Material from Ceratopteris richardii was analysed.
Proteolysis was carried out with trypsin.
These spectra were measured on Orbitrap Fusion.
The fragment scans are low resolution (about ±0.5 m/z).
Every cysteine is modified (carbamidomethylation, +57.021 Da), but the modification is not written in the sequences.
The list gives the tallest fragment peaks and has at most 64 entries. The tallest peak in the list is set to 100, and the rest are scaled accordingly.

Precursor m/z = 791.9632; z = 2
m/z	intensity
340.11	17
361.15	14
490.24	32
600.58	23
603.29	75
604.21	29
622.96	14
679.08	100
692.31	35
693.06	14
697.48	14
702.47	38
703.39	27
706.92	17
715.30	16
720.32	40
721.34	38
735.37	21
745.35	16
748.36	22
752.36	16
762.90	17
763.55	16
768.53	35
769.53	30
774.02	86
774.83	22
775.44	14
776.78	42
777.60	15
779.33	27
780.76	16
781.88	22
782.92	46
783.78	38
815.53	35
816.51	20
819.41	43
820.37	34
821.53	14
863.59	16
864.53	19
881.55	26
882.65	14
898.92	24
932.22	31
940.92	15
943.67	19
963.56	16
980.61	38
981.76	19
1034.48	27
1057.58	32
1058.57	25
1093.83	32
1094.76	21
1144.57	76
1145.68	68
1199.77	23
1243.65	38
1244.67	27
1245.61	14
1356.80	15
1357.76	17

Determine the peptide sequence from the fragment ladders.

A neutral mass of 1581.912 Da follows from the precursor at m/z 791.9632 with charge 2+.

Series: y; read from: C-terminus; start: water plus a proton (19.018):
y(n) 361.15: +342.13 = a gap that could be R + W
y(n) 490.24: +129.09 = E
y(n) 603.29: +113.05 = L/I
y(n) 702.47: +99.18 = V
y(n) 815.53: +113.06 = L/I
y(n) 943.67: +128.14 = K/Q
y(n) 1057.58: +113.91 = N
y(n) 1144.57: +86.99 = S
y(n) 1243.65: +99.08 = V
y(n) 1356.80: +113.15 = L/I
From the final y ion to the whole peptide (MH+): 226.12 = a gap that could be E + P, or L/I + L/I

Take a proton (1.007) as the start and read the b series from the N-terminus:
b(n) 768.53: +767.52 = a stretch that the mass alone does not identify
b(n) 881.55: +113.02 = L/I
b(n) 980.61: +99.06 = V
b(n) 1093.83: +113.22 = L/I

The steps fix [226.12 Da]LVSN(K/Q)LVLE[342.13 Da], where a mass stands for residues that they leave open. Each L may be isoleucine.

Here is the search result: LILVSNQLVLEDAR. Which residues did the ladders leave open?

LI accounts for the 226.12 gap (calc. 226.168).
DAR accounts for the 342.13 gap (calc. 342.165).
Peptide mass: 1581.909 Da (calculated).

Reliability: very strong
Fragment annotation: 361.15 = y3 | 490.24 = y4 | 603.29 = y5 | 604.21 = y5 isotope | 679.08 = y12++ | 702.47 = y6 | 735.37 = y13++ | 768.53 = b7 | 782.92 = parent-H2O++ | 815.53 = y7 | 816.51 = y7 isotope | 863.59 = b8-H2O | 864.53 = b8-NH3 | 881.55 = b8 | 882.65 = b8 isotope | 943.67 = y8 | 963.56 = b9-NH3 | 980.61 = b9 | 981.76 = b9 isotope | 1057.58 = y9 | 1058.57 = y9 isotope | 1093.83 = b10 | 1094.76 = b10 isotope | 1144.57 = y10 | 1145.68 = y10 isotope | 1243.65 = y11 | 1244.67 = y11 isotope | 1356.80 = y12